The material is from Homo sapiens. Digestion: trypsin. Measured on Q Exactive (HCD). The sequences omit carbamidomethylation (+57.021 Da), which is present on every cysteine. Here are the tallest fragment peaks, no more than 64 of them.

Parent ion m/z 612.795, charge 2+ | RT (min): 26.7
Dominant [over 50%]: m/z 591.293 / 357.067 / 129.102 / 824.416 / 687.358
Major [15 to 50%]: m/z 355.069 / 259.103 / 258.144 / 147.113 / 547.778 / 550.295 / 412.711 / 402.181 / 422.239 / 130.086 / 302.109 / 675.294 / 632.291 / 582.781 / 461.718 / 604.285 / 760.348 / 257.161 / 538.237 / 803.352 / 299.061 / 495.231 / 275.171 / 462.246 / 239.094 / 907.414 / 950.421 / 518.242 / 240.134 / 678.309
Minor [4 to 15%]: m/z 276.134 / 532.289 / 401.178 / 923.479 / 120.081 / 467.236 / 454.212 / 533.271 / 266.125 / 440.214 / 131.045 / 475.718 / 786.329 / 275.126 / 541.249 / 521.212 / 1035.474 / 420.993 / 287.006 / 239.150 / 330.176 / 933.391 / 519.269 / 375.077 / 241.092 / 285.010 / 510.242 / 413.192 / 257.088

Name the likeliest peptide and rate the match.
* [Carbamyl]-SGNVHHQFQK (highly likely, 90%)

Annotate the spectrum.
120.081 (immonium F), 129.102 (y1-H2O), 130.086 (y1-NH3), 131.045 (b1), 147.113 (y1), 257.161 (y2-H2O), 258.144 (y2-NH3), 266.125 (int. HQ), 275.126 (int. HH), 275.171 (y2), 276.134 (int. QF), 302.109 (b3), 401.178 (b4), 402.181 (b7²⁺), 412.711 (y6²⁺), 413.192 (int. HQF), 422.239 (y3), 462.246 (y7²⁺), 475.718 (b8²⁺), 510.242 (a5), 519.269 (y8²⁺), 521.212 (b5-NH3), 532.289 (y4-H2O), 533.271 (y4-NH3), 538.237 (b5), 541.249 (int. HQFQ), 547.778 (y9²⁺), 550.295 (y4), 604.285 (precursor-NH3²⁺), 675.294 (b6), 687.358 (y5), 786.329 (b7-NH3), 803.352 (b7), 824.416 (y6), 923.479 (y7), 933.391 (b8-NH3), 950.421 (b8)